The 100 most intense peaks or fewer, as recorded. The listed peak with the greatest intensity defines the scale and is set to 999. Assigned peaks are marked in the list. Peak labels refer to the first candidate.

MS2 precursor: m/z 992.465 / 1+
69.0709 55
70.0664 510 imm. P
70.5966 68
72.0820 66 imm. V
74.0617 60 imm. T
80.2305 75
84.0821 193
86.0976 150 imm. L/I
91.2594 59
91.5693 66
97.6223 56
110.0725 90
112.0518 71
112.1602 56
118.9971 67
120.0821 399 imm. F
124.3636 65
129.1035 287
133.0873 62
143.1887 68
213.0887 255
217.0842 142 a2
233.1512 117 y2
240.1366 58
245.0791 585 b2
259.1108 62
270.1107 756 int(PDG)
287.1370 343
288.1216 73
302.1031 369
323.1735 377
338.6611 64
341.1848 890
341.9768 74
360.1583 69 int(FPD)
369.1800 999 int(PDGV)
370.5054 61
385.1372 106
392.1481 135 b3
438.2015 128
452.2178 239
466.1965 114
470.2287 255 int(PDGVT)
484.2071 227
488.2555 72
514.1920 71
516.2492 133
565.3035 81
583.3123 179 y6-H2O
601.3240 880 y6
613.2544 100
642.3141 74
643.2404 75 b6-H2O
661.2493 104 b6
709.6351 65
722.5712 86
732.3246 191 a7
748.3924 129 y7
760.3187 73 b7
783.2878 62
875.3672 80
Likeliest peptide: DEFPDGVTL (0.99)
Mods: none
Molecular formula: C44H65N9O17
Theoretical neutral mass: 991.4498 Da
Matched intensity: 51%
Bond coverage: 4 of 8
Stretches of unproven order: D1-E2, P4-G6, T8-L9

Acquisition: The sample is from Homo sapiens. The study examines how knocking out single genes of the HLA class I antigen processing and presentation machinery (B2M, TAP1, TAP2, TAPBP, IRF2, PDIA3, ERAP1, GANAB, SPPL3, CANX, CALR) in isogenic HAP1 cells changes the presented immunopeptidome compared with wild type cells. Three biological replicates per clone were immunoprecipitated for HLA-I peptides and measured by DDA and DIA, alongside shotgun proteomics. Experimental condition: strain: HAP1; material: cultured cells; extract: HLA class I immunopeptides (W6/32 immunoprecipitation). No enzymatic digestion preceded the measurement of these peptides. Acquisition: HCD on Q Exactive HF.